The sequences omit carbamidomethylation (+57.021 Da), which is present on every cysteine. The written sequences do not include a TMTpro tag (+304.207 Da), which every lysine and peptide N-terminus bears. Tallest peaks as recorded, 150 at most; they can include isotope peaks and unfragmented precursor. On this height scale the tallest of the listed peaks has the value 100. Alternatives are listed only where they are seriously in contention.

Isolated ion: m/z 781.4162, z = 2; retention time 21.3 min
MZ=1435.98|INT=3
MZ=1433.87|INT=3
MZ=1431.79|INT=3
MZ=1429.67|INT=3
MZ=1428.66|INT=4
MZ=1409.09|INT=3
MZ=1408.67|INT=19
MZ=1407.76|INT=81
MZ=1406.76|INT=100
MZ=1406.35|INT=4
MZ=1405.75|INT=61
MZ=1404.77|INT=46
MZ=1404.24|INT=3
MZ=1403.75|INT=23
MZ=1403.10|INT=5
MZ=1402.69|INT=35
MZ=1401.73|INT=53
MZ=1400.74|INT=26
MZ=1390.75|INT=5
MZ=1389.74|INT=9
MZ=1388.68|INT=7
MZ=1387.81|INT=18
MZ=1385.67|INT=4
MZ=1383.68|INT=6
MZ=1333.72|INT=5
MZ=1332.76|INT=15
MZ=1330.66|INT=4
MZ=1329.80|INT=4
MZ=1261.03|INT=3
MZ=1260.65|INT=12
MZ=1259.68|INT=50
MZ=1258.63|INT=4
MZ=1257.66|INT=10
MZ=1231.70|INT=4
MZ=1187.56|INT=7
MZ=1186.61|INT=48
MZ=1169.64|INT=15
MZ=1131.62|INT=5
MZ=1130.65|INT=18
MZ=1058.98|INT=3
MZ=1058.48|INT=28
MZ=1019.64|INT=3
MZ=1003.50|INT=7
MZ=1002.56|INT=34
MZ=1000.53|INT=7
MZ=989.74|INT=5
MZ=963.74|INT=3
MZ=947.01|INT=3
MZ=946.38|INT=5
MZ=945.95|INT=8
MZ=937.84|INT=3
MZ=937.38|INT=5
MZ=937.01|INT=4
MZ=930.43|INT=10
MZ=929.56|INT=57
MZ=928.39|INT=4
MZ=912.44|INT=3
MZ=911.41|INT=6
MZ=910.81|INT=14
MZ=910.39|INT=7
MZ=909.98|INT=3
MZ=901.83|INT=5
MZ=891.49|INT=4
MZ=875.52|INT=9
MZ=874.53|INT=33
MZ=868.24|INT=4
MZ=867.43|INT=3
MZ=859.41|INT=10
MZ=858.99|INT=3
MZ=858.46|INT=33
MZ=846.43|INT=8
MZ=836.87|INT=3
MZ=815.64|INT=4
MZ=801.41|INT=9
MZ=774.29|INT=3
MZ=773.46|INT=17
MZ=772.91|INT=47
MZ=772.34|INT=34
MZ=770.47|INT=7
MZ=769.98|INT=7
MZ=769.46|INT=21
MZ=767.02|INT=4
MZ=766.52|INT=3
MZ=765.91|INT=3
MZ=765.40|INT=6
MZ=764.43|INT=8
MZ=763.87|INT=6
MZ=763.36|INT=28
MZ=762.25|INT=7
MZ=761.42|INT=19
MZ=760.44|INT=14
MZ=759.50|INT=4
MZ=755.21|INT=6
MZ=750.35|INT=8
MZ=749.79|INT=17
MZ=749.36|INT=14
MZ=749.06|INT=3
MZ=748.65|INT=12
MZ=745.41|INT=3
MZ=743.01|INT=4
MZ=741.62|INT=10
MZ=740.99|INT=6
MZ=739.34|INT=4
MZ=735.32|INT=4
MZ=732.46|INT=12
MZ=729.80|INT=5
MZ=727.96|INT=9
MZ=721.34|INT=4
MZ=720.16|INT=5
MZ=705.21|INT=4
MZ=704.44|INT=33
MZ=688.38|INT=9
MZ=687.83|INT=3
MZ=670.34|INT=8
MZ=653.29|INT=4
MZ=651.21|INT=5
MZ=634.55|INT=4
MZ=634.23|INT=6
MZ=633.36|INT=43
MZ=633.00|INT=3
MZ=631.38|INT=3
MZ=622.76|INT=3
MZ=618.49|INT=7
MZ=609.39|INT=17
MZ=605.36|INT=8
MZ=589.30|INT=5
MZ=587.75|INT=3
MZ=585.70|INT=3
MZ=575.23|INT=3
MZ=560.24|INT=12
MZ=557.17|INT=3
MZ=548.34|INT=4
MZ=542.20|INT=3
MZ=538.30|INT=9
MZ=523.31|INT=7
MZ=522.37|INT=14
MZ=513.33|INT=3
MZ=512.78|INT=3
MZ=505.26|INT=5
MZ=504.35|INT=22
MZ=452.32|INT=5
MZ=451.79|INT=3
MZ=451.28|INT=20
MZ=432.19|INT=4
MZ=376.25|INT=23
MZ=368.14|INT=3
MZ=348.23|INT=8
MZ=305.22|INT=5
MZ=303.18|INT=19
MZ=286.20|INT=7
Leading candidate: AQEAGLQQEQR
Certainty: 0.99
Intensity explained: 37% | Cleavages seen: 10 of 10 | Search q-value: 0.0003 | Precursor neutral mass: 1560.818 Da | Order taken from the database: none
Identified fragments: 286.20 y(2)-NH3 | 303.18 y(2) | 348.23 a(1) | 376.25 b(1) | 432.19 y(3) | 504.35 b(2) | 505.26 b(2) isotope | 560.24 y(4) | 605.36 a(3) | 633.36 b(3) | 634.23 b(3) isotope | 670.34 y(5)-H2O | 688.38 y(5) | 704.44 b(4) | 761.42 b(5) | 762.25 b(5) isotope | 772.34 precursor-H2O++ | 801.41 y(6) | 858.46 y(7) | 874.53 b(6) | 875.52 b(6) isotope | 929.56 y(8) | 930.43 y(8) isotope | 1002.56 b(7) | 1003.50 b(7) isotope | 1058.48 y(9) | 1130.65 b(8) | 1131.62 b(8) isotope | 1169.64 y(10)-NH3 | 1186.61 y(10) | 1187.56 y(10) isotope | 1259.68 b(9) | 1260.65 b(9) isotope | 1387.81 b(10) | 1388.68 b(10) isotope

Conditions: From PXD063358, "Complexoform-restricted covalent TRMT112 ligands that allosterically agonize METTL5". Source species: Homo sapiens. Experimental condition: strain: Ramos; material: cells; extract: streptavidin enrichment of probe-labelled proteins (protein-directed ABPP); method: TMT multiplex, MS3, Orbitrap; multiplexed conditions: DMSO or competitors FWG-1A, FWG-1B, FWG-2A, FWG-2B (50 µM, 3 h) followed by alkyne probes FWG-3A, FWG-3B, FWG-4A, FWG-4B (10 µM, 1 h); fraction: 03. Proteins were cut into peptides with trypsin. Fragmentation was carried out by CID. Fragment m/z values are accurate only to about 0.5.